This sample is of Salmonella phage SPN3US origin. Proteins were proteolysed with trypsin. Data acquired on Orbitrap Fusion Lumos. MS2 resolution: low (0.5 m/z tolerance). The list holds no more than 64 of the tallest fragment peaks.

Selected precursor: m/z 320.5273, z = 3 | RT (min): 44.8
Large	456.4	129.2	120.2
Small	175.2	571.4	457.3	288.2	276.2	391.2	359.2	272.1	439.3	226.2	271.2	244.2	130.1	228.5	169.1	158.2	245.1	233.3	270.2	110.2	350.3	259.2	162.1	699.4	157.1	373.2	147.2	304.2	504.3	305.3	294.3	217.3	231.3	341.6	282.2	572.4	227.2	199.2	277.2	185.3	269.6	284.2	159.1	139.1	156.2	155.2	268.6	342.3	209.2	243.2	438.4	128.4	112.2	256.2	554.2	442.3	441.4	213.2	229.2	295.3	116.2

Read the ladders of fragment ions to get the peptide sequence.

Neutral mass 958.560 Da (precursor m/z 320.5273, 3+).

y fragments, read from the C-terminus, starting with one water and one proton (19.018):
y1 175.2: +156.2 = R
y2 288.2: +113.0 = L/I
y3 359.2: +71.0 = A
y4 456.4: +97.2 = P
y5 571.4: +115.0 = D
y6 699.4: +128.0 = K/Q
Last y ion to MH+: 260.2 = a gap that fits E + M, or F + L/I, or L/I + M(+15.99), or P + Y (order open)

Partial sequence: <260.2>(K/Q)DPALR. Each L may be isoleucine.

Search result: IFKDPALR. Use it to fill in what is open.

The gap of 260.2 is IF, calculated 260.152.
The peptide's calculated mass is 958.560 Da.

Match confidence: secure
Ions assigned: y4 456.4, imm F 120.2, y1 175.2, y5 571.4, y4 isotope 457.3, y2 288.2, y3 359.2, y2-NH3 271.2, y2-H2O 270.2, y6 2+ 350.3, y6 699.4, y1-H2O 157.1, b4 504.3, y5 isotope 572.4